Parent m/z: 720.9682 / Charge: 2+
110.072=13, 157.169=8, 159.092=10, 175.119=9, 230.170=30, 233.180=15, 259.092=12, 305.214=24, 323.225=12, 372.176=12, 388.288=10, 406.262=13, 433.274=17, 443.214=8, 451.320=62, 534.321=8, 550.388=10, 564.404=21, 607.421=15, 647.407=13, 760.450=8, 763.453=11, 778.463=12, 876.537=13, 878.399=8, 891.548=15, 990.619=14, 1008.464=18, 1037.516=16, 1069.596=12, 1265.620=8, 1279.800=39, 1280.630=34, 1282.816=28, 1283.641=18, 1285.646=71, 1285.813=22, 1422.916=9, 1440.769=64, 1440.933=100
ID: [TMTpro]-TTASLLVK[TMTpro]
Confidence in the match: almost certain
Molecular formula: C53[13C]14H119N11[15N]4O18
Theoretical neutral mass: 1439.9209 Da
Error: +0.7 ppm
Bonds covered: 4 of 7
Source protein: Obscurin-like (LOC103049927, A0A9F5IZZ2)
Measured neutral mass: 1439.922 Da
Fragment ions:
110.072=13 "unknown", 157.169=8 "unknown", 159.092=10 "unknown", 175.119=9 "unknown", 230.170=30 "unknown", 233.180=15 "unknown", 259.092=12 "unknown", 305.214=24 "whole tag", 323.225=12 "unknown", 372.176=12 "unknown", 388.288=10 "unknown", 406.262=13 "b1", 433.274=17 "unknown", 443.214=8 "unknown", 451.320=62 "y1", 534.321=8 "unknown", 550.388=10 "y2", 564.404=21 "unknown", 607.421=15 "unknown", 647.407=13 "unknown", 760.450=8 "b5-H2O", 763.453=11 "unknown", 778.463=12 "b5", 876.537=13 "unknown", 878.399=8 "unknown", 891.548=15 "b6", 990.619=14 "b7", 1008.464=18 "unknown", 1037.516=16 "unknown", 1069.596=12 "unknown", 1265.620=8 "unknown", 1279.800=39 "unknown", 1280.630=34 "unknown", 1282.816=28 "unknown", 1283.641=18 "unknown", 1285.646=71 "unknown", 1285.813=22 "unknown", 1422.916=9 "unknown", 1440.769=64 "unknown", 1440.933=100 "parent"

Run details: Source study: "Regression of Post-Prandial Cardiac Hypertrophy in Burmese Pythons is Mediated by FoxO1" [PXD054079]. The sample is from Python bivittatus. Recorded for this sample: material: heart ventricle tissue; mixed: pooled feeding timepoints (TMT multiplex). Digested with trypsin. The experiment used Q Exactive HF-X as its mass spectrometer. Fragment m/z values are singly charged equivalents where a charge could be assigned, and as recorded otherwise.